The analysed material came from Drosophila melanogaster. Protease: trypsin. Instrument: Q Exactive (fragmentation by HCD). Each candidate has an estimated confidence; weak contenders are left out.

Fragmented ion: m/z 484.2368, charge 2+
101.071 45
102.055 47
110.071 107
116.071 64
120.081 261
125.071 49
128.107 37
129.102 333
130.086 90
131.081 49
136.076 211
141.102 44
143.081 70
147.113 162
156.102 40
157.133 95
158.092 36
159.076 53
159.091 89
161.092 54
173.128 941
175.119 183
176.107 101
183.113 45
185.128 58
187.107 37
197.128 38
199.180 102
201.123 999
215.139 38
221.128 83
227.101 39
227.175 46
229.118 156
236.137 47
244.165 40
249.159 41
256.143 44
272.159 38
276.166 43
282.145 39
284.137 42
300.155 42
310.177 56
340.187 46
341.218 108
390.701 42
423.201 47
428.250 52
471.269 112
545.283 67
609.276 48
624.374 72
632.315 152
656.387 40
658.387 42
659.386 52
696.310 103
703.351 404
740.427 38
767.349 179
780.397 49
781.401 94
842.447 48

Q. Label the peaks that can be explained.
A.
y(1): 175.119
y(2): 276.166
y(3): 423.201
y(4): 609.276
y(5): 696.310
y(6): 767.349
b(2): 201.123
b(3): 272.159
y(1)-NH3: 158.092
y(4)-CH4SO: 545.283
y(5)-CH4SO: 632.315
y(6)-CH4SO: 703.351
b(2)-H2O: 183.113
a(2): 173.128
a(3): 244.165
int AS-CO: 131.081
int LA-CO: 157.133
int AS: 159.076
int LA: 185.128
immonium W: 159.091

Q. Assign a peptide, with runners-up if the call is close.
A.
  SLASWM(ox)TR, probability 99%

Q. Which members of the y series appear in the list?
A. y1, y2, y3, y4, y5 and y6.

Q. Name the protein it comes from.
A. Proteasome subunit beta type-4 (Prosbeta7, Q9VNA5), residues 136 to 143.